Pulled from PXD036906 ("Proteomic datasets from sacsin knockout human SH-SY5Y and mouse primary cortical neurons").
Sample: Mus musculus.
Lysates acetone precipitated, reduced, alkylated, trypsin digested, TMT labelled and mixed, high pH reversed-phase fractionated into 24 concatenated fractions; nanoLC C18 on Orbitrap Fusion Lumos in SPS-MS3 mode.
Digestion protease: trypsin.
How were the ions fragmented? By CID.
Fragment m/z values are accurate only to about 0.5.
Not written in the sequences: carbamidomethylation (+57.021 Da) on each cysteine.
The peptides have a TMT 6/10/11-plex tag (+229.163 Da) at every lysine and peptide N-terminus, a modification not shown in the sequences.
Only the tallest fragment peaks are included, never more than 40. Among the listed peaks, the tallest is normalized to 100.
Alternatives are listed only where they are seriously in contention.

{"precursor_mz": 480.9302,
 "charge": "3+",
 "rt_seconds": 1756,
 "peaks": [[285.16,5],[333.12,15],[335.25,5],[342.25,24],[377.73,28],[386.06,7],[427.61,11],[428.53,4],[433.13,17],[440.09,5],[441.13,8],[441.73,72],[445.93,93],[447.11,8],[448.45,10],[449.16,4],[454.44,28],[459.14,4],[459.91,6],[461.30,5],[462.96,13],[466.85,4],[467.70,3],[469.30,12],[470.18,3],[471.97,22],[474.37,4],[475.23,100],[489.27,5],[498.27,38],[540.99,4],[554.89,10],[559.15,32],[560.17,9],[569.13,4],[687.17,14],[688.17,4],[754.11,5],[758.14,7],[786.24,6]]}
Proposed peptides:
* SHDNAQLITGR (0.99)
PTMs: only the fixed ones
Molecular formula: C57[13C]4H102N19[15N]O20
Monoisotopic mass: 1439.7684 Da
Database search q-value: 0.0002
Source protein: Disintegrin and metalloproteinase domain-containing protein 19 (Adam19, O35674)
Location: 295-305
Protein's organism: Mus musculus
Measured neutral mass: 1439.769 Da
Annotated peaks:
333.12	y3+
342.25	b4++
377.73	b5++
427.61	y8-H2O++
433.13	b6-NH3++ or b6-H2O++
441.73	b6++
445.93	y4+
447.11	y4+ isotope
498.27	b7++
554.89	b8++
559.15	y5+
560.17	y5+ isotope
569.13	b3+
687.17	y6+
688.17	y6+ isotope
754.11	b5+
758.14	y7+